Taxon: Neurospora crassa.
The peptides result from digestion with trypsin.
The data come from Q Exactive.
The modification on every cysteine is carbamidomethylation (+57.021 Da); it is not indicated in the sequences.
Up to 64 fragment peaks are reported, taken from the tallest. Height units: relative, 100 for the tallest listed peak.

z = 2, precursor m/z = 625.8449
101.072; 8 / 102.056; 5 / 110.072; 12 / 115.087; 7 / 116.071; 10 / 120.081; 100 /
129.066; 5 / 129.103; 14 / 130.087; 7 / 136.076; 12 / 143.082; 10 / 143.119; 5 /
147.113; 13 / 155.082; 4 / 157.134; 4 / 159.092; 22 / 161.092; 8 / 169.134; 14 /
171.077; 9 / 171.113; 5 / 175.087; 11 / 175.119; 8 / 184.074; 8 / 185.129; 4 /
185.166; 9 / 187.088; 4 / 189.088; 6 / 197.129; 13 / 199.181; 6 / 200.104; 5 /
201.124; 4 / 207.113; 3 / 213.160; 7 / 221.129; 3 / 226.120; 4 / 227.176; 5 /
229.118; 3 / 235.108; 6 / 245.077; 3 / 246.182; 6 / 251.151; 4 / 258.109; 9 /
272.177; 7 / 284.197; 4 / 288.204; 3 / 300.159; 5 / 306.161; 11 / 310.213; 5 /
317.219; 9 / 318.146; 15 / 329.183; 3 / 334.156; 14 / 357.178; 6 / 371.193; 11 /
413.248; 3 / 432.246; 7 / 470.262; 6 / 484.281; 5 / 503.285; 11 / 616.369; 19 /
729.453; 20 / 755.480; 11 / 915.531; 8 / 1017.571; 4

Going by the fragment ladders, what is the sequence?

The precursor is at m/z 625.8449, its charge is 2+, and its neutral mass is 1249.675 Da.

y series, read from the C-terminus, starting from water plus a proton (19.018):
y1 147.113: +128.095 = K
y2 246.182: +99.069 = V
y3 317.219: +71.037 = A
y4 432.246: +115.027 = D
y5 503.285: +71.039 = A
y6 616.369: +113.084 = L/I
y7 729.453: +113.084 = L/I
y8 915.531: +186.078 = W
Remaining mass between the last y ion and MH+: 335.15 = a stretch that the mass alone does not identify

That gives [335.15]WLLADAVK; these steps do not settle the rest. Leu and Ile weigh the same, so both are written L.

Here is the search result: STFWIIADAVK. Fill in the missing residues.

Gap 335.15 -> STF (335.148)
Total: 1249.671 Da calculated, 1249.675 Da from the precursor.

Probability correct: 99%
Peaks accounted for: [(147.113, "y1"), (246.182, "y2"), (317.219, "y3"), (432.246, "y4"), (503.285, "y5"), (616.369, "y6"), (729.453, "y7"), (915.531, "y8"), (189.088, "b2"), (129.103, "y1-H2O"), (130.087, "y1-NH3"), (171.077, "b2-H2O"), (318.146, "b3-H2O"), (161.092, "a2"), (143.119, "AV-CO internal"), (157.134, "IA-CO internal"), (171.113, "AV internal"), (185.129, "IA internal"), (199.181, "II-CO internal"), (227.176, "II internal"), (258.109, "ADA internal"), (300.159, "IAD internal"), (306.161, "FW-CO internal"), (334.156, "FW internal"), (357.178, "ADAV internal"), (371.193, "IADA internal"), (120.081, "immonium F"), (159.092, "immonium W")]